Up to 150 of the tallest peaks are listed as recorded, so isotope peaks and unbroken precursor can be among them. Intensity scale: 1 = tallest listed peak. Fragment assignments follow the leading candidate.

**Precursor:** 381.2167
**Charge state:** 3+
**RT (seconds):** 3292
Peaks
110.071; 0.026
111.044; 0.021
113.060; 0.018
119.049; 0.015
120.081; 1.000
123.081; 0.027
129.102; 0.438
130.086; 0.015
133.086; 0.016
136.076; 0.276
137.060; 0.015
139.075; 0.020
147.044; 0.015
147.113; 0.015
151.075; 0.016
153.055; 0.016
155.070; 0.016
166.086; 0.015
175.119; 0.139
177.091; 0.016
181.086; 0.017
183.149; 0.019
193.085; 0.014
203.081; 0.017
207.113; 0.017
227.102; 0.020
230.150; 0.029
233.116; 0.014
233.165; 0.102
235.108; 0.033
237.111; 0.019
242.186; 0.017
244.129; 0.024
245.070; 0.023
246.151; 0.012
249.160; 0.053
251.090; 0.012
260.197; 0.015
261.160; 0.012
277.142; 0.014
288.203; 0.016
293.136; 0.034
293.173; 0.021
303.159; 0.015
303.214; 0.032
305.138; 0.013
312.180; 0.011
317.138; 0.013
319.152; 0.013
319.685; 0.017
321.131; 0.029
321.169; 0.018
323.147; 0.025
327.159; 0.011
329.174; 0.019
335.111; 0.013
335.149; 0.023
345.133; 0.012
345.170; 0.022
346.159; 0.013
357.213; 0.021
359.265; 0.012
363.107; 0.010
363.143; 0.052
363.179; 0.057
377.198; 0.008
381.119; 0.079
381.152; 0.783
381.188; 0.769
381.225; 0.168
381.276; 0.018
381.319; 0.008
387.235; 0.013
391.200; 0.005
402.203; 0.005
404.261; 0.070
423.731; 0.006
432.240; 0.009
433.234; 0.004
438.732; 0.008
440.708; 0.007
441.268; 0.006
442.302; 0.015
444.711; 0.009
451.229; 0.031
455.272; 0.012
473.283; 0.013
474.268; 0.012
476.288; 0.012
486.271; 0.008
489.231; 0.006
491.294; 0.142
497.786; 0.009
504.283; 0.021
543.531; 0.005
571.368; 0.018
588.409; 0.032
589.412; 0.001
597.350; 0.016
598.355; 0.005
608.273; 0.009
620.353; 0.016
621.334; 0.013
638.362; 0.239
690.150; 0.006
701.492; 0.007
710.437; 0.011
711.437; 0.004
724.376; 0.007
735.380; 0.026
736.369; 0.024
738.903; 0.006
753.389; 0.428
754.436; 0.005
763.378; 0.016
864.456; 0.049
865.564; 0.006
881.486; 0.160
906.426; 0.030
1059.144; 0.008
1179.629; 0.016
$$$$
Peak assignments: 175.119 (y1 +R) | 303.214 (y2 +K) | 404.261 (y3 +T) | 491.294 (y4 +S) | 246.151 (y4^2+) | 638.362 (y5 +F) | 319.685 (y5^2+) | 753.389 (y6 +D) | 377.198 (y6^2+) | 881.486 (y7 +K) | 497.786 (y8^2+ +L) | 261.160 (b2 +FL) | 504.283 (b4 +KD) | 387.235 (y3-NH3) | 473.283 (y4-H2O) | 474.268 (y4-NH3) | 620.353 (y5-H2O) | 621.334 (y5-NH3) | 735.380 (y6-H2O) | 736.369 (y6-NH3) | 864.456 (y7-NH3) | 432.240 (y7-H2O^2+) | 486.271 (b4-H2O) | 244.129 (b4-NH3^2+) | 233.165 (a2) | 476.288 (a4) | 207.113 (FS-CO internal) | 230.150 (TK internal) | 235.108 (FS internal) | 242.186 (LK internal) | 357.213 (LKD internal) | 391.200 (KDF internal) | 120.081 (F immonium)
Top candidate: FLKDFSTKR
Match confidence: 99%
Other contenders: nothing close
Formula: C53H84N14O14 | Share of listed intensity explained: 42% | Cleavages seen: 8 of 8 | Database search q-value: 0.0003 | Source protein: Collagen alpha-3(VI) chain (COL6A3, P12111) | Position in protein: 1692-1700 | Precursor neutral mass: 1140.628 Da

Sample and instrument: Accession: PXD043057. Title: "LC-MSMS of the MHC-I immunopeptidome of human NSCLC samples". The sample comes from Homo sapiens. The sample: material: lung tumor tissue; clinical group: non-small cell lung carcinoma; extract: MHC class I immunoprecipitation (W6/32), eluted peptides. These are peptides measured without any protease digest. Acquired on orbitrap.